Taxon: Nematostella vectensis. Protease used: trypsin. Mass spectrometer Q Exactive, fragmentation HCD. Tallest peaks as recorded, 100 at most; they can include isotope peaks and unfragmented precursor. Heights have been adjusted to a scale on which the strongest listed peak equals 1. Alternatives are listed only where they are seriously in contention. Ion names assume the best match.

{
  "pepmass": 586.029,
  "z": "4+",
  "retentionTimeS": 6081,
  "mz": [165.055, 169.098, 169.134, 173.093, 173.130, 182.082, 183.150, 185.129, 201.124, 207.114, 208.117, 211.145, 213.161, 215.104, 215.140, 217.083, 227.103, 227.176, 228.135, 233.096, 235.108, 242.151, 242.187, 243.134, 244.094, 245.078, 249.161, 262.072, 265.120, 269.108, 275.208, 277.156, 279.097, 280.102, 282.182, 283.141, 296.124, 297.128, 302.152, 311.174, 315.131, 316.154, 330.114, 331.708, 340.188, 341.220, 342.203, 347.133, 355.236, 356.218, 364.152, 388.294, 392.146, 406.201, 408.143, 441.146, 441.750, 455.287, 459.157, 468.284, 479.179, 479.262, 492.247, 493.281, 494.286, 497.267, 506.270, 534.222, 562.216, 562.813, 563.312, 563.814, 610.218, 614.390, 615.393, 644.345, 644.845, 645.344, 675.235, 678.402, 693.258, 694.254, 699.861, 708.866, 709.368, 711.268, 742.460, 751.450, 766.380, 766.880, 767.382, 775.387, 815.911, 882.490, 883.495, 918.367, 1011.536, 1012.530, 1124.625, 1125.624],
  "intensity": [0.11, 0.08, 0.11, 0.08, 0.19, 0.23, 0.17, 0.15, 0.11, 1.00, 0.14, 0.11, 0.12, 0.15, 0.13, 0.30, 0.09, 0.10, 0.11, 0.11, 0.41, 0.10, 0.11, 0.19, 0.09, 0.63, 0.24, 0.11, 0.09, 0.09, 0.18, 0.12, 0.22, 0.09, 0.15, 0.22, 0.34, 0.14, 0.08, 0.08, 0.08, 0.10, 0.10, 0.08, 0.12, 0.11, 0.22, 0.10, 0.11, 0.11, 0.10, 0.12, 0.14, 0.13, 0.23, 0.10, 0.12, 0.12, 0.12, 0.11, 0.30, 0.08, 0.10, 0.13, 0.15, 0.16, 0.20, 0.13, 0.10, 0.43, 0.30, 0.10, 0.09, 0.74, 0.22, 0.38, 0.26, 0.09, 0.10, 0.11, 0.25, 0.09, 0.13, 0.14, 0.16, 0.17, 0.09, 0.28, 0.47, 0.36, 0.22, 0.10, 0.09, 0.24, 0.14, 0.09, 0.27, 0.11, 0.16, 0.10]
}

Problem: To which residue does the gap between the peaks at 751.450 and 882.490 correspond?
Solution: The gap amounts to 131.040; the matching residue is methionine (M) at residue mass 131.040.

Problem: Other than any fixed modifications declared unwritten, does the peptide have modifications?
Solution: No.

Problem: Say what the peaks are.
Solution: 173.13 (int TV-28) | 201.12 (int TV) | 207.11 (a2) | 208.12 (a2 13C) | 215.10 (int VD) | 215.14 (int LE-28) | 217.08 (int ED-28) | 227.10 (int PE) | 233.10 (int MT) | 235.11 (b2) | 242.19 (int LK) | 243.13 (int LE) | 245.08 (int ED) | 249.16 (int YL-28) | 269.11 (int MH) | 275.21 (y2) | 277.16 (int YL) | 316.15 (int TVD) | 340.19 (int PEL) | 364.15 (b3) | 388.29 (y3) | 392.15 (int FED) | 406.20 (int EYL) | 408.14 (int DEY) | 441.75 (y7^2+) | 468.28 (int PELK) | 479.18 (b4) | 497.27 (y8-18^2+) | 506.27 (y8^2+) | 562.81 (y9^2+) | 563.31 (y9^2+ 13C) | 563.81 (y9^2+ 13C2) | 610.22 (b5) | 614.39 (y5) | 615.39 (y5 13C) | 644.35 (y10^2+) | 644.85 (y10^2+ 13C) | 645.34 (y10^2+ 13C2) | 693.26 (b6-18) | 699.86 (y11-18^2+) | 708.87 (y11^2+) | 709.37 (y11^2+ 13C) | 711.27 (b6) | 751.45 (y6) | 766.38 (y12^2+) | 766.88 (y12^2+ 13C) | 767.38 (y12^2+ 13C2) | 815.91 (y13^2+) | 882.49 (y7) | 883.50 (y7 13C) | 1011.54 (y8) | 1124.63 (y9) | 1125.62 (y9 13C)

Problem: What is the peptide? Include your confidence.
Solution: SFEDMTVDEYLEMHPELKK
Confidence in the match: confident, 99%

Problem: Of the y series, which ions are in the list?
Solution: y2, y3, y5, y6, y7, y8, y9, y10, y11, y12 and y13.